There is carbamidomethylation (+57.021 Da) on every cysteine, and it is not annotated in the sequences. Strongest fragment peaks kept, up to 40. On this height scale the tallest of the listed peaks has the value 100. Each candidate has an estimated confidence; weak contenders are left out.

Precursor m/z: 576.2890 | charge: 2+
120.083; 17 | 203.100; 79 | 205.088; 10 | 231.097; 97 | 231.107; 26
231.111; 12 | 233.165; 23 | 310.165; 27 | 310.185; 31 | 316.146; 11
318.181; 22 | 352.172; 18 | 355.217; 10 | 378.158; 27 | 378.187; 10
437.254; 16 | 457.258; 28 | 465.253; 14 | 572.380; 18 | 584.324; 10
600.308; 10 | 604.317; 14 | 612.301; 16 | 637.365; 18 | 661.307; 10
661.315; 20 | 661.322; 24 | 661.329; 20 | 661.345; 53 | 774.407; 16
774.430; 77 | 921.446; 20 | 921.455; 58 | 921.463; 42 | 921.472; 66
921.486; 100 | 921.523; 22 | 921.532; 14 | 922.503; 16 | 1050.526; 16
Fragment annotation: y4+ 604.317, y5+ +G 661.329, y6+ +L 774.430, y7+ +F 921.486, y8+ +E 1050.526, b2+ +TE 231.097, a2+ 203.100, FLG internal 318.181, F immonium 120.083
Assignment: TEFLGFFYK
Assignment confidence: 0.99
Next best: none
PTMs: none; Calculated mass: 1150.5699 Da; Precursor error: -5.6 ppm; Intensity explained: 39%; Cleavages seen: 5 of 8; Measured neutral mass: 1150.563 Da; Stretches of unproven order: F6-K9

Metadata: Species: Homo sapiens. Sample conditions: material: induced pluripotent stem cells; strain: 32R1-P32. The digestion used trypsin. What were the spectra measured on? TripleTOF 5600.